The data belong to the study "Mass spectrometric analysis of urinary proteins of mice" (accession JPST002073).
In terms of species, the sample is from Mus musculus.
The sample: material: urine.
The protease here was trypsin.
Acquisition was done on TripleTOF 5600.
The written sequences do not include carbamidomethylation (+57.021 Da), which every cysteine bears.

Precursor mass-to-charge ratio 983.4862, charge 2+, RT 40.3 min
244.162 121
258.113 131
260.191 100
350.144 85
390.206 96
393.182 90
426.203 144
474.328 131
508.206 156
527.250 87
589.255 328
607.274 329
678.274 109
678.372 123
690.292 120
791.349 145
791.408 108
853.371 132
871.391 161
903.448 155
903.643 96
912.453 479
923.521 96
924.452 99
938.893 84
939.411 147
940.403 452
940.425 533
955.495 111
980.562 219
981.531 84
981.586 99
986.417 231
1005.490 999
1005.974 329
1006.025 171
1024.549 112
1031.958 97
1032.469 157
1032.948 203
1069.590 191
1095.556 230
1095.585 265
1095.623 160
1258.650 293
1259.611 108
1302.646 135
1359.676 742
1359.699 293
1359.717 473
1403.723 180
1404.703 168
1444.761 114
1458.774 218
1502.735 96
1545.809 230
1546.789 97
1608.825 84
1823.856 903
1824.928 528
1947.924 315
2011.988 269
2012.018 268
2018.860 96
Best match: AGEYSVTYDGSNTFTILK
Confidence in the match: confident
Modifications: none | Molecular formula: C88H132N20O31 | Precursor mass error: +10.7 ppm | Intensity explained: 26% | Backbone bonds with an ion: 9 of 17 | Protein match: Major urinary protein 20 (Mup20, Q5FW60) | Protein positions: 96-113 | Organism: Mus musculus | Residues the ladder does not order: A1-E3, S11-F14, T15-K18
Fragment assignments: 258.11 is b3; 474.33 is y4; 508.21 is b5; 589.26 is b6-H2O; 607.27 is b6; 853.37 is b8-H2O; 871.39 is b8; 923.52 is y8; 980.56 is y9; 986.42 is b9; 1095.56 is y10; 1258.65 is y11; 1359.68 is y12; 1458.77 is y13; 1545.81 is y14